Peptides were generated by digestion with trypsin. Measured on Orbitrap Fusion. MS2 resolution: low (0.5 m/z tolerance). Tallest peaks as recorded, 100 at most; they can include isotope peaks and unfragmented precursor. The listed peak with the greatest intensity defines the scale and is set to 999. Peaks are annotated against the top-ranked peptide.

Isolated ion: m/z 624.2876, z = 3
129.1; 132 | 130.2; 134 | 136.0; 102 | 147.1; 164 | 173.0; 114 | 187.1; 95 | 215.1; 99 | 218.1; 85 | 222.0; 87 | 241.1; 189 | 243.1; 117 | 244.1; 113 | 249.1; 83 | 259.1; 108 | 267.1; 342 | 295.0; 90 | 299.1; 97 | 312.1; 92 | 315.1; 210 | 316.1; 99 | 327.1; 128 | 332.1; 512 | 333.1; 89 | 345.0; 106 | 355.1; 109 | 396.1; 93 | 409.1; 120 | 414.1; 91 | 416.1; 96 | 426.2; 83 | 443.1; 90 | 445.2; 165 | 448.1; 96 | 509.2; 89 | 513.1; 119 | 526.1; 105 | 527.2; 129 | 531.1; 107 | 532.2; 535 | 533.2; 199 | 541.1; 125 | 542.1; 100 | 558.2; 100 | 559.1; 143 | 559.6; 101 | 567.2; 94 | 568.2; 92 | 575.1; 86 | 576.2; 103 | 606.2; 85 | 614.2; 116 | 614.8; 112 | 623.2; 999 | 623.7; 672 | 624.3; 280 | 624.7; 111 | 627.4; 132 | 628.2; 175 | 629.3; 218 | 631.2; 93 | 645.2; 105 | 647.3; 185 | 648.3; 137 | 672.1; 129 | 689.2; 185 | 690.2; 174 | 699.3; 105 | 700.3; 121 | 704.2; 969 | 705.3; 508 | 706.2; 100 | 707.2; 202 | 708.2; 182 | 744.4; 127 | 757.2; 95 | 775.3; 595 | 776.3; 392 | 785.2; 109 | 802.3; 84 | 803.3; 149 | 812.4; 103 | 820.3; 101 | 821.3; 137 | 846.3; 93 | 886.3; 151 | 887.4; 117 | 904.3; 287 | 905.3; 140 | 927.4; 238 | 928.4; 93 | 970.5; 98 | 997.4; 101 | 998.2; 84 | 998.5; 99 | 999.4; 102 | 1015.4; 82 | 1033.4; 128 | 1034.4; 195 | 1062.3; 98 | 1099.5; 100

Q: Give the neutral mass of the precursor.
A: 1869.841 Da, obtained as 3 × (m/z − 1.00728).

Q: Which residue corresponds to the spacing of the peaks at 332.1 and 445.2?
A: A gap of 113.1 fits leucine or isoleucine (L/I), residue mass 113.1.

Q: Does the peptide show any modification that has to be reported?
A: No, none.

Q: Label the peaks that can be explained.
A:
- y1 +K, 147.1
- y2 +A, 218.1
- y3 +N, 332.1
- y4 +I, 445.2
- y5 +S, 532.2
- y6 +D, 647.3
- y7 +G, 704.2
- y8 +A, 775.3
- y9 +E, 904.3
- y10 +E, 1033.4
- b2 +MY, 295.0
- b3 +N, 409.1
- y3-NH3, 315.1
- y6-H2O, 629.3
- b4-H2O, 448.1
- b7-H2O, 707.2
- b8-H2O, 820.3
- b8-NH3, 821.3
- a2, 267.1
- immonium Y, 136.0
- y5 iso1, 533.2
- y7 iso1, 705.3
- y9 iso1, 905.3

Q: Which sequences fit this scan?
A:
1. MYNGGTTLEEAGDSINAK: very strong, 99%

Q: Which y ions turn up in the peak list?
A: y1, y2, y3, y4, y5, y6, y7, y8, y9 and y10.